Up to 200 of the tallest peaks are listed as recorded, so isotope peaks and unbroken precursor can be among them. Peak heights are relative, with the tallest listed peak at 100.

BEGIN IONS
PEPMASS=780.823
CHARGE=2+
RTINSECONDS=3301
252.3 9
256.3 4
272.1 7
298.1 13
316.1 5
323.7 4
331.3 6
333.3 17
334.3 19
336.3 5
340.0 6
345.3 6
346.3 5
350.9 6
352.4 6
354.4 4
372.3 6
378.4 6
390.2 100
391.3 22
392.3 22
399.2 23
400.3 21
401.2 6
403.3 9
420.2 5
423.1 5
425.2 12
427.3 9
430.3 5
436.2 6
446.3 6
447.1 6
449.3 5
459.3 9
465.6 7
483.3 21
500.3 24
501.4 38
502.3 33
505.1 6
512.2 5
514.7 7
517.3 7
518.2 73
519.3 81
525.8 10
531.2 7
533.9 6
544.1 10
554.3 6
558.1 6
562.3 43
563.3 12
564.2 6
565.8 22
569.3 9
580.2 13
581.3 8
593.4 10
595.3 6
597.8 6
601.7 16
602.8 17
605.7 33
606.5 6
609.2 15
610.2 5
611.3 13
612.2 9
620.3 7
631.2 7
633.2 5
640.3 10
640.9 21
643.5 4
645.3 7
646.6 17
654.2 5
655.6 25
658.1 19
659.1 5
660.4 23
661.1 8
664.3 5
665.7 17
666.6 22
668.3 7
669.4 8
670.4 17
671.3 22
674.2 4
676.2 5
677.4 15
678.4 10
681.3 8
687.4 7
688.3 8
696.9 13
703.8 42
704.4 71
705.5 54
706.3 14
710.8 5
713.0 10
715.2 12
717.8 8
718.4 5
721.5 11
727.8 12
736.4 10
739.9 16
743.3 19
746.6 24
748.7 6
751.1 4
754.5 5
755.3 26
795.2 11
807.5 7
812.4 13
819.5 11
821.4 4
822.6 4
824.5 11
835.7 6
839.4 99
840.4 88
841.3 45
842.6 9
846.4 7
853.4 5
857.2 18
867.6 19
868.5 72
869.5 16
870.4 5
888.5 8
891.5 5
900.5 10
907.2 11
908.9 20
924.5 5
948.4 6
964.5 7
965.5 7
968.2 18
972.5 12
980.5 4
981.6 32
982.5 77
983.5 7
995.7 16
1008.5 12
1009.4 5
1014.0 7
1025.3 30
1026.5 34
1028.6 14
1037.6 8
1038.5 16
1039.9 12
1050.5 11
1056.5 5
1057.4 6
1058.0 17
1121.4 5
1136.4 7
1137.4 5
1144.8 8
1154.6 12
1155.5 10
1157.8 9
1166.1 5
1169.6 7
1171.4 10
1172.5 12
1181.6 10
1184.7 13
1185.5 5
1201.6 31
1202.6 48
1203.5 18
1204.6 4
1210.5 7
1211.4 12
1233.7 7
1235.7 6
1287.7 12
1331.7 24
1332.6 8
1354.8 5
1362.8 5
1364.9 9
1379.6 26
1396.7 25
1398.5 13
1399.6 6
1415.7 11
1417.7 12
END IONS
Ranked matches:
1. ETEGM(+31.99)NYWQGWK (confidence 90%)
Modified residues: dioxidation on M5
Monoisotopic mass: 1559.6351 Da
Intensity explained: 19%
Backbone bonds with an ion: 7 of 11
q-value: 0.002
Residues whose order the peaks leave open: E1-E3, G4-M5, W11-K12
Marked peaks: 390.2 y3; 518.2 y4; 704.4 y5; 562.3 b5-H2O; 981.6 y7; 1201.6 y9; 1025.3 b8-H2O; 500.3 y4-H2O; 399.2 b4-H2O; 391.3 y3 isotope; 867.6 y6; 857.2 b7; 333.3 y2; 580.2 b5; 563.3 b5-H2O isotope; 1171.4 b9; 1210.5 b10-H2O; 676.2 b6-H2O

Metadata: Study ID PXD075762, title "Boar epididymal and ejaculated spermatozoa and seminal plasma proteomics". Taxon: Sus scrofa domesticus. Digestion of the proteins employed trypsin. Fragmentation was carried out by CID, with LTQ Orbitrap Velos as the instrument. Low-resolution MS/MS; allow 0.5 m/z on fragment masses.